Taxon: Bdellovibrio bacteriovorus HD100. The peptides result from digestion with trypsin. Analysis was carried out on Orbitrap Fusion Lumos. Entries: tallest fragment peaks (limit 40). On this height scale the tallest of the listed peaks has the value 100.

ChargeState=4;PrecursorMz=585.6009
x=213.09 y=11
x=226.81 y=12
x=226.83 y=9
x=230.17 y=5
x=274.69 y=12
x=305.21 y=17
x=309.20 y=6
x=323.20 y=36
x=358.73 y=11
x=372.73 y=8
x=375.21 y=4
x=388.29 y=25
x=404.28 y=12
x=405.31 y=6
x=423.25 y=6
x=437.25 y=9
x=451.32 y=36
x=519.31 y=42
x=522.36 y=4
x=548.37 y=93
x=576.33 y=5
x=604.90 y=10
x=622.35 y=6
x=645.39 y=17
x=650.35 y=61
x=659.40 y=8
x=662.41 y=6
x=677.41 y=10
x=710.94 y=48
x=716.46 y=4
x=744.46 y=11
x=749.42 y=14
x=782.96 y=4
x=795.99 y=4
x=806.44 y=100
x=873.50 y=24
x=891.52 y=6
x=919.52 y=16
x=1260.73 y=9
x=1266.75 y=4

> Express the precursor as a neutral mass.
2338.374 Da = 4 × (m/z − 1.00728).

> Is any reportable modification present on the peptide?
Yes. Reportable: a TMTpro tag on the N-terminus, a TMTpro tag on K9 and a TMTpro tag on K13.

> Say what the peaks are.
213.09 is internal PD; 274.69 is y2²⁺; 305.21 is cleaved tag; 404.28 is b1; 451.32 is y1; 519.31 is b2; 548.37 is y2; 604.90 is y5²⁺; 622.35 is a3; 645.39 is internal PDK[+304.2071]; 650.35 is b3; 659.40 is y3-H2O; 662.41 is y6²⁺; 677.41 is y3; 710.94 is y7²⁺; 744.46 is internal PDK[+304.2071]V; 749.42 is b4; 795.99 is y9²⁺; 806.44 is b5; 873.50 is internal PDK[+304.2071]VE; 891.52 is a6; 919.52 is b6

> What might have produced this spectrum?
[+304.2071]-VDMVGLPDK[+304.2071]VEPK[+304.2071]
Estimated confidence: confident
Also possible: none

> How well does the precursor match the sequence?
m/z (calc) = 585.6011; error = -0.3 ppm.

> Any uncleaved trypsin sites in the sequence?
The count is 1, after K9.